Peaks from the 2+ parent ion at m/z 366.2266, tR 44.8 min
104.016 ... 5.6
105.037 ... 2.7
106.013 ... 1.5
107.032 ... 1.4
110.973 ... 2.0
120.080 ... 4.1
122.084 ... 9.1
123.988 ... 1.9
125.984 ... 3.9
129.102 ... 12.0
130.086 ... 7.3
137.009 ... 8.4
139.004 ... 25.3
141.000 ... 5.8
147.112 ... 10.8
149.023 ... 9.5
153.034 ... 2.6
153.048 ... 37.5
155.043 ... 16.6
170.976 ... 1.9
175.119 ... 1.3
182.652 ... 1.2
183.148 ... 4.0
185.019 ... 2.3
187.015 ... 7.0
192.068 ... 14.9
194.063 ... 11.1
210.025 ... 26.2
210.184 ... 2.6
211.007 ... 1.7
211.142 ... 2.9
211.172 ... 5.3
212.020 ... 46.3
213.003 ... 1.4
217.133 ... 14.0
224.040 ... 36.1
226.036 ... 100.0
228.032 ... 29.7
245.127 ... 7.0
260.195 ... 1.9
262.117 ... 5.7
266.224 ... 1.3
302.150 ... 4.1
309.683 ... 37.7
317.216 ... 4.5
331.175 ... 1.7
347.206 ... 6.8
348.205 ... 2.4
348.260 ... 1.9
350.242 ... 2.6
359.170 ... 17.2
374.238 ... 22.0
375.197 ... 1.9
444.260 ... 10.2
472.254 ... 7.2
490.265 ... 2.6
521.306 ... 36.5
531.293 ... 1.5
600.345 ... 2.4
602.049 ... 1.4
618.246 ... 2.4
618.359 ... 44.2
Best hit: IPFGGIK
ID confidence: 99%
Lower-ranked matches: none found
Theoretical neutral mass: 730.4378 Da
Cleavages seen: 6 of 6
Observed mass: 730.439 Da
Cleavage: one end was not made by the enzyme
Order not shown by the fragments: none
Marked peaks: y6 (618.359); y6^2 (309.683); y5 (521.306); y4 (374.238); int(PFGG) (359.170); y1-H2O (129.102); y1 (147.112); a5 (444.260); y1-NH3 (130.086); b5 (472.254); int(FGG) (262.117); y3 (317.216); F immonium (120.080); int(PFG) (302.150); a2 (183.148); b2 (211.142); y2 (260.195)

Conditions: Protein digestion was performed with trypsin. Spectrometer: Q Exactive HF.